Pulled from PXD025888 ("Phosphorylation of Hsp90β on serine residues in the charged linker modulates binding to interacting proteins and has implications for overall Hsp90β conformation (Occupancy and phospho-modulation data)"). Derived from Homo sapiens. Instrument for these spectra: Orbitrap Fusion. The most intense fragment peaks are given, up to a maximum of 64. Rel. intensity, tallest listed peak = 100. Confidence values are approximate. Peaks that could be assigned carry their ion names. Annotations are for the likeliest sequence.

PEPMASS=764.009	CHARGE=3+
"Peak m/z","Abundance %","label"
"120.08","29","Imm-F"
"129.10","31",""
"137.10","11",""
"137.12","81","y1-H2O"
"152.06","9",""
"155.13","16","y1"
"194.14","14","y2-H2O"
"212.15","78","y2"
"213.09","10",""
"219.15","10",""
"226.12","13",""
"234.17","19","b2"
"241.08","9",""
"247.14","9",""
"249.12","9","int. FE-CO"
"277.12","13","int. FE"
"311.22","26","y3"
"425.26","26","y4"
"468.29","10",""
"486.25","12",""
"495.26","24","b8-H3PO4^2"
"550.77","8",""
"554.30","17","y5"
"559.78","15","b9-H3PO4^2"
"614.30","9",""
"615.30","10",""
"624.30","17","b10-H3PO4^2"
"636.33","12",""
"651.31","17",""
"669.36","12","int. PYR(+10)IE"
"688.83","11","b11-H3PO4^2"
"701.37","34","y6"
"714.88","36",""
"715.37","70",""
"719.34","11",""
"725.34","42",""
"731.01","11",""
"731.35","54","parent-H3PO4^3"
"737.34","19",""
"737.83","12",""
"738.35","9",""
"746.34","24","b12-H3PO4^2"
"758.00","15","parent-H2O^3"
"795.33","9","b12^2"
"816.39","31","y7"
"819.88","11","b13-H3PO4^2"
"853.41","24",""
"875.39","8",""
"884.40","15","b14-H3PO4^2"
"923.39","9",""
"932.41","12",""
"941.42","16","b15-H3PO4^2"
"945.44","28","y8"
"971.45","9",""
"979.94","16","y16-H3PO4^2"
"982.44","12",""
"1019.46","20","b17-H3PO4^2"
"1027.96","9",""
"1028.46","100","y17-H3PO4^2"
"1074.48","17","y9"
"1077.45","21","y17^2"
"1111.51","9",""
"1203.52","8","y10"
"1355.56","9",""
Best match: K(+8)PYR(+10)IES(ph)DEEEDFENVGK(+8) - very high, 99%
PTMs: a heavy SILAC label on K1, a heavy SILAC label on R4, phosphorylation on S7 and a heavy SILAC label on K18
Monoisotopic mass: 2289.0049 Da
Protein match: Remodeling and spacing factor 1 (RSF1, Q96T23)
Location: 1339-1356
Neutral mass: 2289.005 Da
Residues whose order the peaks leave open: Y3-D8